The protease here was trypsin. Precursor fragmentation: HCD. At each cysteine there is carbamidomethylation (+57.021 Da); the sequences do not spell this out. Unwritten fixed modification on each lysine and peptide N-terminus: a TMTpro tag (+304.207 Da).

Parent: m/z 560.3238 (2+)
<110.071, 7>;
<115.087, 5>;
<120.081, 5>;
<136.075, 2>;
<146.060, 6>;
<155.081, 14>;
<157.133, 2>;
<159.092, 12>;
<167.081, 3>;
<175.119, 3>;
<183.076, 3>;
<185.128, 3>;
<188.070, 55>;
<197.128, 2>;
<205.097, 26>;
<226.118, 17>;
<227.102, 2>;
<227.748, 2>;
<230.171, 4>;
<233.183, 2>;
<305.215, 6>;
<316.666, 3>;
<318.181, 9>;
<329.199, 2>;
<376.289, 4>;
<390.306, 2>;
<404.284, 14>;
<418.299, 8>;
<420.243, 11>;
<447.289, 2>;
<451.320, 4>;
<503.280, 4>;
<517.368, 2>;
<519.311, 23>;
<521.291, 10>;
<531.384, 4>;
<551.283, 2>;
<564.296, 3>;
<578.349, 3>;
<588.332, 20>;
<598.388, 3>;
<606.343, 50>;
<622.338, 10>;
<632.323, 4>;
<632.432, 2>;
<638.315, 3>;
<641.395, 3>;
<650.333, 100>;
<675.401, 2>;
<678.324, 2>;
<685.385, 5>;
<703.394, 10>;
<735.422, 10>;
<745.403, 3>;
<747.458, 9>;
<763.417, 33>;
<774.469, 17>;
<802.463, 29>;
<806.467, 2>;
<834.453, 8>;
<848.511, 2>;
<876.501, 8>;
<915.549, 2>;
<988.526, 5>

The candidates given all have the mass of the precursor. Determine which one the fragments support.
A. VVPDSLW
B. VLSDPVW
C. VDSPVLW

The answer is VDSPVLW, option C. Matched b and y ions per candidate: 5 for A, 4 for B and 8 for C.

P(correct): 0.99
Peak labels:
* 159.09 = Imm-W
* 205.10 = y1
* 305.22 = cleaved tag
* 318.18 = y2
* 376.29 = a1
* 404.28 = b1
* 519.31 = b2
* 578.35 = a3
* 588.33 = b3-H2O
* 606.34 = b3
* 675.40 = a4
* 685.39 = b4-H2O
* 703.39 = b4
* 774.47 = a5
* 802.46 = b5
* 915.55 = b6